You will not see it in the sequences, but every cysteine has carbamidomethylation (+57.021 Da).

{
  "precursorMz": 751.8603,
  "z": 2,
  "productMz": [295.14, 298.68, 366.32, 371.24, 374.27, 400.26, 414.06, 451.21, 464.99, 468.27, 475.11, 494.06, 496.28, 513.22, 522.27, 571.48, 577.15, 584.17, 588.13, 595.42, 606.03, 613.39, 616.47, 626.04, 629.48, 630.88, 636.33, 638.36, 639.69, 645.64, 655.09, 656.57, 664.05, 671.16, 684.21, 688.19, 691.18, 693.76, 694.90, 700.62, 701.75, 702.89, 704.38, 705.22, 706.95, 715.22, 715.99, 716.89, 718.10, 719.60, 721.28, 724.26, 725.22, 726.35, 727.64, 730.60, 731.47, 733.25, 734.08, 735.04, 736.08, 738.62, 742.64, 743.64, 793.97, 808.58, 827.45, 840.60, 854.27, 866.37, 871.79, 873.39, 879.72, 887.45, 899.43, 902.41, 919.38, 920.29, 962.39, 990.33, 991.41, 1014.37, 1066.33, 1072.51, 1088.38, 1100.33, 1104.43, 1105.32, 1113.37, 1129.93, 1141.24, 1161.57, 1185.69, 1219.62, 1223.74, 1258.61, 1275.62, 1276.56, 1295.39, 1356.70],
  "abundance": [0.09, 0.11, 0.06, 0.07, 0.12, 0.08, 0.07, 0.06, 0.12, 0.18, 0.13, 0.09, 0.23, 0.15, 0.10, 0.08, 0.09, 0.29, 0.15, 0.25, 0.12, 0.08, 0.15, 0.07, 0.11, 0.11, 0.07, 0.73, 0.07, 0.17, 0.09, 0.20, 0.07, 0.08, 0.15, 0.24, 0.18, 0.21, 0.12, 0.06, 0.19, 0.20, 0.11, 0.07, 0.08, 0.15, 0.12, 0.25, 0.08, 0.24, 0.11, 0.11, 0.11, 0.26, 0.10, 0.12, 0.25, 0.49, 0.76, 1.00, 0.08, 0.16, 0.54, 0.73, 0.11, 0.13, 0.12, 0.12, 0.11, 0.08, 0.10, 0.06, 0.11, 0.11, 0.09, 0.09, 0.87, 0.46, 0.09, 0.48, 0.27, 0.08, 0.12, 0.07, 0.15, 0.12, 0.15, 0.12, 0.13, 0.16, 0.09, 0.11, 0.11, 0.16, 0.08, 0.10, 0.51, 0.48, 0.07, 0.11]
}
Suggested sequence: VQGGGNAGNCLTGAAR
Conf.: confident, 99%
Also possible: n/a
Monoisotopic mass: 1501.7056 Da; Precursor error: +0.3 ppm; Share of listed intensity explained: 35%; Bonds covered: 8 of 15; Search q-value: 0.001; Order taken from the database: V1-Q2, G8-C10, G13-R16
Peak assignments:
a5	371.24
y4	374.27
y9-H2O++	451.21
y5	475.11
b6	513.22
b7	584.17
y6	588.13
y14++	638.36
parent-H2O++	742.64
parent-NH3++	743.64
y9	919.38
y9 13C	920.29
y10	990.33
y10 13C	991.41
y11	1104.43
y11 13C	1105.32
y12	1161.57
y14	1275.62
y14 13C	1276.56

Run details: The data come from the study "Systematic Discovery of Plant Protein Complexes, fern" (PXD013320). The biological material was derived from Ceratopteris richardii. Recorded for this sample: run type: fraction series; material: frond extract; extract: native extract, size exclusion chromatography. Protein digestion was performed with trypsin. Acquisition instrument: Orbitrap Fusion. Fragment tolerance: 0.5 m/z.